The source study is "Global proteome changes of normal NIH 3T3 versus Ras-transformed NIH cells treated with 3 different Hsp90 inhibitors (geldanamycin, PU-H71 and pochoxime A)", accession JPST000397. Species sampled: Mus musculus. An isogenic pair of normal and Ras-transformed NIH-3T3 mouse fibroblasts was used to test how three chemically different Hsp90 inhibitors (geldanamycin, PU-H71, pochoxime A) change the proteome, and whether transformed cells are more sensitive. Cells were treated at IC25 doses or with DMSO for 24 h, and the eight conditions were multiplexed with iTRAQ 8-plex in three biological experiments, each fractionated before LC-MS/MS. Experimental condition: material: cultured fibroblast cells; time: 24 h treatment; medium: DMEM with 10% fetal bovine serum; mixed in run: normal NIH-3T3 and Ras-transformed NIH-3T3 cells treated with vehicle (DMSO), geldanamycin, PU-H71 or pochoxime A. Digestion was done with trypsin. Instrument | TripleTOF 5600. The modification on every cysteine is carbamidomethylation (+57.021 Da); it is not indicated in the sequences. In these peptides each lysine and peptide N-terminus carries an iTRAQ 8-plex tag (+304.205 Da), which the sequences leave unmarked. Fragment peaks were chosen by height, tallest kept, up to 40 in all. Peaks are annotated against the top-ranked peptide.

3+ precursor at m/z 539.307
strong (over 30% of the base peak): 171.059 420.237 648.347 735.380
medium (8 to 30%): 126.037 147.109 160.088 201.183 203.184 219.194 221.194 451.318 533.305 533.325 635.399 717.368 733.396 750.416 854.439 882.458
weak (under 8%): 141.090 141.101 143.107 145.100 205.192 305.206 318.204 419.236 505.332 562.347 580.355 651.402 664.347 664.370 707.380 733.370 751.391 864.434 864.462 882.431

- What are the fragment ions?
  y(1) (451.318) | y(3) (635.399) | y(3)²⁺ (318.204) | b(1) (420.237) | b(2) (533.325) | b(3) (648.347) | b(4) (735.380) | b(4)-H2O (717.368) | b(5)-H2O (864.434) | a(2) (505.332) | a(4) (707.380) | precursor-H2O³⁺ (533.305)

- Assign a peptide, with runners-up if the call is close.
  1. DIDSFVPSK (confident)

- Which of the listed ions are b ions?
  b1, b2, b3 and b4.

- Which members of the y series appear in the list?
  y1 and y3.

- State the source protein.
  Dihydrolipoyllysine-residue acetyltransferase component of pyruvate dehydrogenase complex, mitochondrial (Dlat, Q8BMF4), residues 383 to 391.

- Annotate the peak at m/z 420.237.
  The peak at m/z 420.237 is the ion b(1), which here means the first residue (D), charge 1+.